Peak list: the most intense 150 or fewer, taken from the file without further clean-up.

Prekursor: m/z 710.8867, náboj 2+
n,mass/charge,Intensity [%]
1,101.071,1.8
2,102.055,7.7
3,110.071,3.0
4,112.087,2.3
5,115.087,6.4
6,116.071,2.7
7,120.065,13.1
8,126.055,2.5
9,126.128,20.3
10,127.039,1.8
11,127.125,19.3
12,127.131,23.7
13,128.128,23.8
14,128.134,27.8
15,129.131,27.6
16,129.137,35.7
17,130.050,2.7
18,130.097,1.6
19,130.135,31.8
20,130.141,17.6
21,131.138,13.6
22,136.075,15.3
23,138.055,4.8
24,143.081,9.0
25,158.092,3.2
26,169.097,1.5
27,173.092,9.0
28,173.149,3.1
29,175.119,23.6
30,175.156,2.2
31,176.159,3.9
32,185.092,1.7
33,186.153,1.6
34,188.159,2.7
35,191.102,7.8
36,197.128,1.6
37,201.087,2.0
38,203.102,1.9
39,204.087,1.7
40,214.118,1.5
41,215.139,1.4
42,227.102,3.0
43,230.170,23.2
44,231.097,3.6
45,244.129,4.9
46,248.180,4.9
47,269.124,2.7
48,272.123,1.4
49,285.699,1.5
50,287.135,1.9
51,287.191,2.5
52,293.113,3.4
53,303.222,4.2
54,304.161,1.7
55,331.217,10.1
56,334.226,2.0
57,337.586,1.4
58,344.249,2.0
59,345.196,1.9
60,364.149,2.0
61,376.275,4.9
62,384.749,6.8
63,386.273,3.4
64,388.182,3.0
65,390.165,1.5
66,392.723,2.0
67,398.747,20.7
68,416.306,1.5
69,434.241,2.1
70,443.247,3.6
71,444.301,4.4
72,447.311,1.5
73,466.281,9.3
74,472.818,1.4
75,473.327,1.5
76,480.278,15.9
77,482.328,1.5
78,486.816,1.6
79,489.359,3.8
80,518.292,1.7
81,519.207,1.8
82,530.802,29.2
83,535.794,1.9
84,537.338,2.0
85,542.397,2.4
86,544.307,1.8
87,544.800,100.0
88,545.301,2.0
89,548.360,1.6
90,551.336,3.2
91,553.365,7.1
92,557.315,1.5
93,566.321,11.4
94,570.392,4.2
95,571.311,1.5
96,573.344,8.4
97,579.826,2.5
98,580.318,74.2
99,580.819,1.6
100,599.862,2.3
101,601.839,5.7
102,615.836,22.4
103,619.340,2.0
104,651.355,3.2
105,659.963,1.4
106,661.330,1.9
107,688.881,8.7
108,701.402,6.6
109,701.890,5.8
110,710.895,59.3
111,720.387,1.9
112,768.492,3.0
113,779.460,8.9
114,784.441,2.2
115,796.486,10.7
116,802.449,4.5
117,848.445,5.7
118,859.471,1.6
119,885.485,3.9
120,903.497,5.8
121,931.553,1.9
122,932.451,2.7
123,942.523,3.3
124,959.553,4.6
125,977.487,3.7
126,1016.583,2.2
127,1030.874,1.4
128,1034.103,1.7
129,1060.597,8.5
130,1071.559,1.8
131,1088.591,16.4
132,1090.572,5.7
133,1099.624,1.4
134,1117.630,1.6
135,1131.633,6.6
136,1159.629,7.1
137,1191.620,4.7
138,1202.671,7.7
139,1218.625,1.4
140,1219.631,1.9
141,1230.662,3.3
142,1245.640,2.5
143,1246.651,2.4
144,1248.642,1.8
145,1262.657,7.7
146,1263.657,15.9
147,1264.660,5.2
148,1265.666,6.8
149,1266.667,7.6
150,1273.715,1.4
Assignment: [TMT6plex]-TLEQTTLTER
Confidence in the match: fairly confident
Modified residues: a TMT 6/10/11-plex tag on the N-terminus
Formula: C57[13C]4H106N15[15N]O22
Calculated monoisotopic mass: 1419.7772 Da
Explained intensity: 40%
Bonds covered: 9 of 9
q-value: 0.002
From protein: Zinc finger protein basonuclin-1 (Bnc1, O35914)
Location: 591-600
Species: Mus musculus
Observed mass: 1419.759 Da
Assignments: imm. Q (101.071) | imm. E (102.055) | imm. R-NH3 (112.087) | tag reporter (126.128) | tag reporter (127.125) | tag reporter (127.131) | tag reporter (128.128) | tag reporter (128.134) | tag reporter (129.131) | tag reporter (129.137) | tag reporter (130.135) | tag reporter (130.141) | tag reporter (131.138) | y1-NH3+ (158.092) | y1+ (175.119) | cleaved tag (230.170) | y2-NH3+ (287.135) | a1+ (303.222) | y2+ (304.161) | b1+ (331.217) | y3-NH3+ (388.182) | a2+ (416.306) | b2+ (444.301) | y4+ (518.292) | b3+ (573.344) | y5+ (619.340) | b4+ (701.402) | p-H2O++ (701.890) | p++ (710.895) | y6+ (720.387) | b5-H2O+ (784.441) | b5+ (802.449) | y7+ (848.445) | b6-H2O+ (885.485) | b6+ (903.497) | y8+ (977.487) | b7+ (1016.583) | y9+ (1090.572) | b8-H2O+ (1099.624) | b8+ (1117.630)

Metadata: The biological material was derived from Mus musculus. Sample conditions: material: primary lung fibroblasts; tmt channels: control, hypoosmotic, hyperosmotic, low temperature, high temperature (duplicates) mixed in one run. Proteolysis: trypsin. Run on Q Exactive, fragmented with HCD.